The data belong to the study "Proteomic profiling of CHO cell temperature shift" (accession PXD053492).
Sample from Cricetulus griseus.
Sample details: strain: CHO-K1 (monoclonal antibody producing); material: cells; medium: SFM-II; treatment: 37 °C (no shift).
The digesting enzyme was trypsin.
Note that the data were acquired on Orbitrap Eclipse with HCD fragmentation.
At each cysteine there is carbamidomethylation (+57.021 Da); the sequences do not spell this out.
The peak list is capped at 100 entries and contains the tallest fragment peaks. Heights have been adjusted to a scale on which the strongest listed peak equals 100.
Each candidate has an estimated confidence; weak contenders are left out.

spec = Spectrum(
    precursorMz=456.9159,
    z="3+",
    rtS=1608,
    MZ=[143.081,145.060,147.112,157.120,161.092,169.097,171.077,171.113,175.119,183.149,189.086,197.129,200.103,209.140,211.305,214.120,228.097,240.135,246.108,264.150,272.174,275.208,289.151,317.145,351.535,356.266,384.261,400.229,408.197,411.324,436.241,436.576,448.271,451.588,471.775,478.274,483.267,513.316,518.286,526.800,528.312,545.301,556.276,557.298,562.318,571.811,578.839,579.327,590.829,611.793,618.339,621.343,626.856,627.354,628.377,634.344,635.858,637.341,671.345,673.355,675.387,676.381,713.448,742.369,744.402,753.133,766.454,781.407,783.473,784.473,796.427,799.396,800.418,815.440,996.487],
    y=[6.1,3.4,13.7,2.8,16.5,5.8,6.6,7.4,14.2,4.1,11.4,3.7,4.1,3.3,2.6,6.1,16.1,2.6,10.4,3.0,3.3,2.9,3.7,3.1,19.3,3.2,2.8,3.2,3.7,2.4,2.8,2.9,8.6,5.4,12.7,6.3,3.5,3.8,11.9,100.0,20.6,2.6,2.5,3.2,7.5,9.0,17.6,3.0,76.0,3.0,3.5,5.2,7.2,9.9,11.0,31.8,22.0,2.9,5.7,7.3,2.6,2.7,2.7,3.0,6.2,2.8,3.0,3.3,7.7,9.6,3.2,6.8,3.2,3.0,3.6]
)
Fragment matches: 145.06 internal SG, 161.09 a2+, 169.10 internal AP, 171.08 b2-H2O+, 175.12 y1+, 189.09 b2+, 228.10 b3-H2O+, 246.11 b3+, 289.15 a4+, 317.15 b4+, 478.27 y9++, 513.32 y5-H2O+, 518.29 y10-NH3++, 526.80 y10++, 562.32 y11++, 590.83 y12++, 628.38 y6+, 634.34 y13++, 784.47 y7+
Sequence: TSGAPGNRPGSVIR
Match confidence: confident
Could also be: none in contention
PTMs: none
Molecular formula: C56H97N21O19
Precursor error: -0.8 ppm
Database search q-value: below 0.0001